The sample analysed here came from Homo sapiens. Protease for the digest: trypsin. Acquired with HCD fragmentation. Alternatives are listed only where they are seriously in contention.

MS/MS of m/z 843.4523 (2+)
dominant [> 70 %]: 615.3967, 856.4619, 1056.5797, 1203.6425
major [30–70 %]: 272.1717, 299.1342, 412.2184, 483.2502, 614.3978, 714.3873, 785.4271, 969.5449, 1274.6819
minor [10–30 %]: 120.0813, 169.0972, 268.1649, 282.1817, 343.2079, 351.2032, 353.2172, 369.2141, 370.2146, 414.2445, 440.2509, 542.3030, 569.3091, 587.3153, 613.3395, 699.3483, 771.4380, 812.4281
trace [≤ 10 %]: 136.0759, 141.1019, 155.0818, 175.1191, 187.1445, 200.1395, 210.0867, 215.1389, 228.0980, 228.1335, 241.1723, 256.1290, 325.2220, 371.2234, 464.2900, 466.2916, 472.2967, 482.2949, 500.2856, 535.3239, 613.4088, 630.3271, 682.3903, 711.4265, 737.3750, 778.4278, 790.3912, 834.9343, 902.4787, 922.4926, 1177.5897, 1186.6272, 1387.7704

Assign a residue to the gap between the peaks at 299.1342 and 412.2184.
gap=113.0842; residue=leucine or isoleucine (L/I); residue mass=113.0841

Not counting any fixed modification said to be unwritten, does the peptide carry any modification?
Yes, it bears carbamylation on the N-terminus.

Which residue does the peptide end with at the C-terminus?
Arginine [R].

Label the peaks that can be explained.
175.1191 is y1+ +R; 272.1717 is y2+ +P; 343.2079 is y3+ +A; 414.2445 is y4+ +A; 542.3030 is y5+ +Q; 613.3395 is y6+ +A; 714.3873 is y7+ +T; 785.4271 is y8+ +A; 856.4619 is y9+ +A; 969.5449 is y10+ +L; 1056.5797 is y11+ +S; 1203.6425 is y12+ +F; 1274.6819 is y13+ +A; 1387.7704 is y14+ +L; 778.4278 is y16++ +PA; 228.0980 is b2+ +(+43.01)-SP; 299.1342 is b3+ +A; 412.2184 is b4+ +L; 483.2502 is b5+ +A; 630.3271 is b6+ +F; 1186.6272 is y12-NH3+; 210.0867 is b2-H2O+; 699.3483 is b7-H2O+; 812.4281 is b8-H2O+; 834.9343 is precursor-NH3++; 141.1019 is internal PA-CO; 169.0972 is internal PA; 282.1817 is internal PAL; 353.2172 is internal PALA; 500.2856 is internal PALAF; 587.3153 is internal PALAFS; 120.0813 is F immonium

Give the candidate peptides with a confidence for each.
(+43.01)-SPALAFSLAATAQAAPR
Probability correct: 99%

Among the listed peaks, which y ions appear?
y1, y2, y3, y4, y5, y6, y7, y8, y9, y10, y11, y12, y13, y14 and y16.

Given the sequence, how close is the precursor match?
We calculate m/z 843.4521, so the error is +0.2 ppm.

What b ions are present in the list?
b2, b3, b4, b5 and b6.